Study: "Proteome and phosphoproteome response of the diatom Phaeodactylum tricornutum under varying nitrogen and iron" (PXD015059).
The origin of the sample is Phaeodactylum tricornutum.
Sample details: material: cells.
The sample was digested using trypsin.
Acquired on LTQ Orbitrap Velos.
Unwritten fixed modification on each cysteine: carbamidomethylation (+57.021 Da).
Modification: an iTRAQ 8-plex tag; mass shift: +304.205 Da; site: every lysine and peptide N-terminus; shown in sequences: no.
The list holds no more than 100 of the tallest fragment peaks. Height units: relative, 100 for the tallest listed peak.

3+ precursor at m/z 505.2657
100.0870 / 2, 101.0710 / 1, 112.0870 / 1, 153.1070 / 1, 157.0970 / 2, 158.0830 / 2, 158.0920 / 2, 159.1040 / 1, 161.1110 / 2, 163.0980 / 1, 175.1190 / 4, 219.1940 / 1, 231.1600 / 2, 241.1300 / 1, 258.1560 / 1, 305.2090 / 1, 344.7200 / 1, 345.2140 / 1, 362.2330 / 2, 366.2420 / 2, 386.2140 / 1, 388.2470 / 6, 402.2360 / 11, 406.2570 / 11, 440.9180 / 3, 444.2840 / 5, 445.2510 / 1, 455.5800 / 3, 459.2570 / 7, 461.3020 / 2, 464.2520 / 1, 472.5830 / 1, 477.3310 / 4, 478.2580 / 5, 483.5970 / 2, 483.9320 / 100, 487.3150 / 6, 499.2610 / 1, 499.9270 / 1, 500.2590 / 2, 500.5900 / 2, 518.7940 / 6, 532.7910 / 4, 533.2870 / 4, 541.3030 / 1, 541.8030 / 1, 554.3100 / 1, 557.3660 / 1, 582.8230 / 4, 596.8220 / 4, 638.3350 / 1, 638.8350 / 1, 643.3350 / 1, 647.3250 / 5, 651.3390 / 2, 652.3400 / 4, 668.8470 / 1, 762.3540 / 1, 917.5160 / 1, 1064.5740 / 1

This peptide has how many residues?
It contains 9 residues.

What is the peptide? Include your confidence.
RLNDNFQM(+15.99)R [0.99]

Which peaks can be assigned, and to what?
- 483.9320: precursor-CH4SO^3
- 402.2360: b4^2
- 459.2570: b5^2
- 647.3250: y5-CH4SO
- 175.1190: y1
- 596.8220: b7^2
- 532.7910: b6^2
- 158.0920: y1-NH3
- 231.1600: b1^2
- 499.2610: precursor-H2O^3
- 762.3540: y6-CH4SO
- 112.0870: immonium R-NH3
- 386.2140: y3-CH4SO
- 258.1560: y2-CH4SO
- 305.2090: intact tag
- 917.5160: b5
- 557.3660: b2-NH3
- 1064.5740: b6
- 101.0710: immonium Q
- 344.7200: b3^2

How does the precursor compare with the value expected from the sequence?
theoretical_mz=505.2664; error=-1.4 ppm.

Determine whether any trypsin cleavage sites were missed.
The chain stayed uncut after R1, which makes 1.